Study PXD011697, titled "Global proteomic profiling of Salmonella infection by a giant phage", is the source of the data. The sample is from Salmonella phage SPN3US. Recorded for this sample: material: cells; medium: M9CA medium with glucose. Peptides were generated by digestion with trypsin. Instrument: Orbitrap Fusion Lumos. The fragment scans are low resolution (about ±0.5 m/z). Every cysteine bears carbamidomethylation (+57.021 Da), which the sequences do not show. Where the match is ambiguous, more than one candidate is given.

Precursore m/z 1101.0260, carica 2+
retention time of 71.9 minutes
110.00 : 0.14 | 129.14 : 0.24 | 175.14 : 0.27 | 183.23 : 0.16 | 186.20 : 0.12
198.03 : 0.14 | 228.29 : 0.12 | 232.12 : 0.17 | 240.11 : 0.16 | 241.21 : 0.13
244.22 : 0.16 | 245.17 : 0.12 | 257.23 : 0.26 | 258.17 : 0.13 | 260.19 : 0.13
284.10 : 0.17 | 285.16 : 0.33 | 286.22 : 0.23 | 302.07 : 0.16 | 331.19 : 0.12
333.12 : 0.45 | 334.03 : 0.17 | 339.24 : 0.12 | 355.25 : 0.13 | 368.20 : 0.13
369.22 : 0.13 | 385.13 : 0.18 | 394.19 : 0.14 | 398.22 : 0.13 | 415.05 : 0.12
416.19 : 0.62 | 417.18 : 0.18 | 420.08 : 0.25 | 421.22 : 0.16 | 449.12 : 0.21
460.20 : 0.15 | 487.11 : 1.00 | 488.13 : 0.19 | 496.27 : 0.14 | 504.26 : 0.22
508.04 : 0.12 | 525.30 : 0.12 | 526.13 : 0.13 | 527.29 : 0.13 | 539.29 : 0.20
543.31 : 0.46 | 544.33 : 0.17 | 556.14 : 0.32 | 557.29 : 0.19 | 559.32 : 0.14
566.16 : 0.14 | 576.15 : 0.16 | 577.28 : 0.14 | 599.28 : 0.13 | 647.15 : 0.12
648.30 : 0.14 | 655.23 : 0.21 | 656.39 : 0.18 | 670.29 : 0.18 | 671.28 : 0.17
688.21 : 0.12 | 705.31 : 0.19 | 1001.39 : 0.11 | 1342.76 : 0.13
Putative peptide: FD[Dehydrated]GNACVILNNNSEQPIGTR 0.85
Calculated monoisotopic mass: 2200.0331 Da
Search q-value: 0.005
Residues whose order the peaks leave open: F1-G3, V7-I8, L9-N11, N12-Q15, P16-I17, G18-T19
Marked peaks:
175.14  y1
284.10  b3-H2O
302.07  b3
333.12  y3
398.22  b4-H2O
416.19  b4
417.18  b4 13C
487.11  b5
488.13  b5 13C
525.30  y5-H2O
543.31  y5
544.33  y5 13C
647.15  b6
1001.39  y9
1342.76  y12